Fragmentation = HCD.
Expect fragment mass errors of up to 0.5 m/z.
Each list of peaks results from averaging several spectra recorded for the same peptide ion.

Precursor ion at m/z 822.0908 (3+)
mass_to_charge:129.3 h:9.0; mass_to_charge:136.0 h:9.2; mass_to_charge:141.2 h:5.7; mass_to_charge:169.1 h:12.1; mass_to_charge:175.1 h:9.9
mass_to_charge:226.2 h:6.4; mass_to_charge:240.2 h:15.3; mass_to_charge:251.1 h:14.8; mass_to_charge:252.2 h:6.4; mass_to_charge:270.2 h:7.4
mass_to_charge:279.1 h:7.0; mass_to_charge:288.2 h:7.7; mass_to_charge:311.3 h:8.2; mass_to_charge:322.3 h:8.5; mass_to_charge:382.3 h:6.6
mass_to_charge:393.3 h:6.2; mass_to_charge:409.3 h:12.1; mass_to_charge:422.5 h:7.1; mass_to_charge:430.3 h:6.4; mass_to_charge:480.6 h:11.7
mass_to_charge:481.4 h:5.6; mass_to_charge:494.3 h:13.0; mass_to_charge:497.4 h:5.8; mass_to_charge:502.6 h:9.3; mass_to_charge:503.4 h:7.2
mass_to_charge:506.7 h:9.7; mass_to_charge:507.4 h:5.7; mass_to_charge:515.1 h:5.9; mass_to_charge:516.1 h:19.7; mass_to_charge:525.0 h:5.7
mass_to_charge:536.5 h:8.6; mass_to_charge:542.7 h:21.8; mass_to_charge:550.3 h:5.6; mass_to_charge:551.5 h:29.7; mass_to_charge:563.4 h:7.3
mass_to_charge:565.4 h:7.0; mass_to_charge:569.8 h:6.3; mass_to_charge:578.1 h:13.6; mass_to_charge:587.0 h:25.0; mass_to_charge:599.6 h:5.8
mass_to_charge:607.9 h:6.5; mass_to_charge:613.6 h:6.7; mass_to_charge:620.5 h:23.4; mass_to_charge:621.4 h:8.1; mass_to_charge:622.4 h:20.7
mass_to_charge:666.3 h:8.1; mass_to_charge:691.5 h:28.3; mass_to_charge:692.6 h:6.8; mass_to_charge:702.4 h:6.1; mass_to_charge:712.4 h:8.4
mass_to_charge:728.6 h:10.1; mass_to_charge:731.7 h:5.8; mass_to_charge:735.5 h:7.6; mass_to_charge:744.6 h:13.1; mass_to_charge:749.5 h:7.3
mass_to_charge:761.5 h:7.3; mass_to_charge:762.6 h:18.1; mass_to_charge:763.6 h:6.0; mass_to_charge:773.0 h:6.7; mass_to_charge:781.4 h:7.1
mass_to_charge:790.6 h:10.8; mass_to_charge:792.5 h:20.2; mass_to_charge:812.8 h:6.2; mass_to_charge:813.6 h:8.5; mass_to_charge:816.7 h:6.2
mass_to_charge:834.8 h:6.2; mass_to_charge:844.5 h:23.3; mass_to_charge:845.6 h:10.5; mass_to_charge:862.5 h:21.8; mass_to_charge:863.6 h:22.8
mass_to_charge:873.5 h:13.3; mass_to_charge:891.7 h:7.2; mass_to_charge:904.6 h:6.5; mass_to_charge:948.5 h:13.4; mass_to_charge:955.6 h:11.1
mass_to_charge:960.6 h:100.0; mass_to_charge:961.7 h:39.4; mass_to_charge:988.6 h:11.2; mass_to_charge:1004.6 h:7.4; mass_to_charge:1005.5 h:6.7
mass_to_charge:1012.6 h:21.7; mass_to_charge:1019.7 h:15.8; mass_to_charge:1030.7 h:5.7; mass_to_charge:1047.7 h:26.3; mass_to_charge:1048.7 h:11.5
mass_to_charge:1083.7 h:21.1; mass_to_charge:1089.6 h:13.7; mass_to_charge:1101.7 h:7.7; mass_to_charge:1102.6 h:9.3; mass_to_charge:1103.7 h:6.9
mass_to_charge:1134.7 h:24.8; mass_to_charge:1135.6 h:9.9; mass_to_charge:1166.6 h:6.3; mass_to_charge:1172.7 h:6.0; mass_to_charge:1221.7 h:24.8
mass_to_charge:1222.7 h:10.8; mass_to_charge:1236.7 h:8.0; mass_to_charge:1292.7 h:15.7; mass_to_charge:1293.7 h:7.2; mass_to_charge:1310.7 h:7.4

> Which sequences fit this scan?
LAHSPSPATPAAAASSSPTAAGGIAFR
Match probability: 99%

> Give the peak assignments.
175.1,y1
322.3,y2 or b3
393.3,y3
409.3,b4
516.1,b11 2+
551.5,b12 2+
563.4,y5
565.4,a6
578.1,b13-H2O 2+
587.0,b13 2+
620.5,y6
621.4,y6 isotope
622.4,b14 2+
691.5,y7
692.6,y7 isotope
761.5,b8
762.6,y8
763.6,y8 isotope
792.5,b18-H2O 2+
844.5,b9-H2O
845.6,b9-H2O isotope
862.5,b9
863.6,y9
960.6,y10
961.7,y10 isotope
1012.6,b11-H2O
1019.7,y23-H2O 2+
1047.7,y11
1048.7,y11 isotope
1083.7,b12-H2O
1101.7,b12
1134.7,y12
1135.6,y12 isotope
1172.7,b13
1221.7,y13
1222.7,y13 isotope
1292.7,y14
1293.7,y14 isotope

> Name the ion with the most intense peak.
Peak m/z 960.6 -> y10: the last 10 residues (PTAAGGIAFR), charge 1+.

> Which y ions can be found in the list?
y1, y3, y5, y6, y7, y8, y9, y10, y11, y12, y13 and y14.

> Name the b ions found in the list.
b4, b8, b9, b11, b12, b13 and b14.

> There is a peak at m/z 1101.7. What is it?
At m/z 1101.7: b12, corresponding to the first 12 residues (LAHSPSPATPAA), charge 1+.